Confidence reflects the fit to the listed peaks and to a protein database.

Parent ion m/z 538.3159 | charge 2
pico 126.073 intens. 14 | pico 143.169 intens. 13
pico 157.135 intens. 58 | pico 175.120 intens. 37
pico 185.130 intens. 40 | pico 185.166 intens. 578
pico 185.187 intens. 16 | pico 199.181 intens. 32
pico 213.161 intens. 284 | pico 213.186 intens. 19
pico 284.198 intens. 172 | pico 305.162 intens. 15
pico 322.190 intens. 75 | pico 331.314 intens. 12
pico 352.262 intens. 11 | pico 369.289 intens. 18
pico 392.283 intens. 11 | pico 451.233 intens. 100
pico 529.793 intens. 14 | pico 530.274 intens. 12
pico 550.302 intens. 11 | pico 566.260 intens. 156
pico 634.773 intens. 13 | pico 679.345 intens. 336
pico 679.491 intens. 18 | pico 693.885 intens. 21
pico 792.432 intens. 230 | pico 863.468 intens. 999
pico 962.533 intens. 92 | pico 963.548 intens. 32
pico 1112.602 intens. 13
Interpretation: LVALLDEFR
Match probability: 99%
Also possible: none in contention
Calculated monoisotopic mass: 1074.6073 Da
Error: +9.2 ppm
Explained intensity: 92%
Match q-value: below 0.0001
Protein: Uncharacterized protein (C3Y92_08345, A0A4P6I0J3)
Order not shown by the fragments: none
Fragment matches: 863.47 [y7], 185.17 [a2], 679.35 [y5], 213.16 [b2], 792.43 [y6], 284.20 [b3], 566.26 [y4], 451.23 [y3], 962.53 [y8], 322.19 [y2], 157.14 [internal-AL-CO], 185.13 [internal-AL], 175.12 [y1], 305.16 [y2-NH3]

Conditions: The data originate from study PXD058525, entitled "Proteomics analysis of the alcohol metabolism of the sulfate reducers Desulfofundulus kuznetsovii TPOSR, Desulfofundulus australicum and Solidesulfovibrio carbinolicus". Conditions of this sample: material: cells; genotype: wild type; treatment: electron donor: ethanol; dose: 20 mM; medium: sulfate basal medium with cobalt and vitamin B12; time: mid-exponential phase. The enzyme used for digestion was trypsin. For these measurements the instrument was Orbitrap Exploris 480 and fragmentation was done by HCD.